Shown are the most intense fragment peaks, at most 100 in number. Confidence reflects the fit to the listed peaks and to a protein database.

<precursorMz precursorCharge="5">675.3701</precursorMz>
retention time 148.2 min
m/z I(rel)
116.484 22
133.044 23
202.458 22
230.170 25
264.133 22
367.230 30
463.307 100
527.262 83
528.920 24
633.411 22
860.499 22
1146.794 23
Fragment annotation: 463.307 -> y2 +SK[TMT6plex], 367.230 -> b1 +[TMT6plex]-H, 527.262 -> b2 +C[Carbamidomethyl], 264.133 -> b2++, 860.499 -> y6-NH3, 133.044 -> imm. C(cam), 230.170 -> tag ion
Candidate peptides: {"[TMT6plex]-HC[Carbamidomethyl]TAVPTC[Carbamidomethyl]PAELLRPIHEIATEAISK[TMT6plex]": 0.60}

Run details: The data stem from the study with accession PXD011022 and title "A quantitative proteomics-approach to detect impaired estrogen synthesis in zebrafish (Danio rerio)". Sample: Danio rerio. Sample details: material: testis; time: 21 days exposure. Digest: trypsin. Measured on Q Exactive.